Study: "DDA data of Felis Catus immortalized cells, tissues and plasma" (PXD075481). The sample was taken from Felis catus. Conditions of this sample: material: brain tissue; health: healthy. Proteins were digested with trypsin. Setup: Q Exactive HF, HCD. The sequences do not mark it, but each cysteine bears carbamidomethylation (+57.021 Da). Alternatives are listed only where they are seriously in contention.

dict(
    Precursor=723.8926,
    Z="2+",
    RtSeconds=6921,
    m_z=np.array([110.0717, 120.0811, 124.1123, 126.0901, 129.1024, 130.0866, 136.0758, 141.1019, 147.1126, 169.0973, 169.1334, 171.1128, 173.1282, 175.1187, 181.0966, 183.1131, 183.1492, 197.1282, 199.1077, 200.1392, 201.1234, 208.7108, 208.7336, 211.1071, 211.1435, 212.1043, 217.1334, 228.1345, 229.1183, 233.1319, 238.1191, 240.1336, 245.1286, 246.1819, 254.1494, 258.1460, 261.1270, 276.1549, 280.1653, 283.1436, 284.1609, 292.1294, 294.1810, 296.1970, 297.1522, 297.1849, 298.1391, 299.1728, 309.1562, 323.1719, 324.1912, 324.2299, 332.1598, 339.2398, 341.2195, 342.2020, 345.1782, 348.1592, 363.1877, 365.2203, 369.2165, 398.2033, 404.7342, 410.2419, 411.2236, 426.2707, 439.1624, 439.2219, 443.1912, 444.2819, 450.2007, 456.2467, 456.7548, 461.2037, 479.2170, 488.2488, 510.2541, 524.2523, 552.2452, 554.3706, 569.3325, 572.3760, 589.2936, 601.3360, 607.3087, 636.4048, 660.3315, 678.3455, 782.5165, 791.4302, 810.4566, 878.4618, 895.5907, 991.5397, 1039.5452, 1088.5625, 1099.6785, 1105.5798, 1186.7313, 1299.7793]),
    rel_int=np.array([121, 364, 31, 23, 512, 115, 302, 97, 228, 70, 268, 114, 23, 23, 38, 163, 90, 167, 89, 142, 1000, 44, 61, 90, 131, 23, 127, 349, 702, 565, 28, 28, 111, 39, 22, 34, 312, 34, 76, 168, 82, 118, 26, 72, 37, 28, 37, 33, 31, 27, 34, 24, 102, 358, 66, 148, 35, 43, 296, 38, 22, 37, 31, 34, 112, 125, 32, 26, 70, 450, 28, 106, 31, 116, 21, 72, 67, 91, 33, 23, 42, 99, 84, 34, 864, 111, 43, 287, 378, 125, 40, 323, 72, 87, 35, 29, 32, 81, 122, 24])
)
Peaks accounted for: 147.11 [y1], 276.15 [y2], 363.19 [y3], 510.25 [y4], 607.31 [y5], 678.35 [y6], 791.43 [y7], 878.46 [y8], 991.54 [y9], 1105.58 [y10], 229.12 [b2], 342.20 [b3], 456.25 [b4], 569.33 [b5], 129.10 [y1-H2O], 130.09 [y1-NH3], 258.15 [y2-H2O], 345.18 [y3-H2O], 589.29 [y5-H2O], 660.33 [y6-H2O], 1088.56 [y10-NH3], 211.11 [b2-H2O], 324.19 [b3-H2O], 439.22 [b4-NH3], 201.12 [a2], 141.10 [internal-AP-CO], 169.10 [internal-AP], 200.14 [internal-LN-CO], 217.13 [internal-PF-CO], 228.13 [internal-LN], 245.13 [internal-PF], 332.16 [internal-PFS], 341.22 [internal-LLN], 461.20 [internal-PFSE], 120.08 [Imm-F]
Rank 1: DLLNLSLAPFSEK - 0.99
Modifications: none | Calculated monoisotopic mass: 1445.7766 Da | Error: -4.1 ppm | Backbone bonds with an ion: 11 of 12 | From protein: Protein-glutamine gamma-glutamyltransferase 2 (TGM2, A0ABI7XYT1) | Protein positions: 617-629 | Protein's organism: Felis catus | Residues the ladder does not order: D1-L2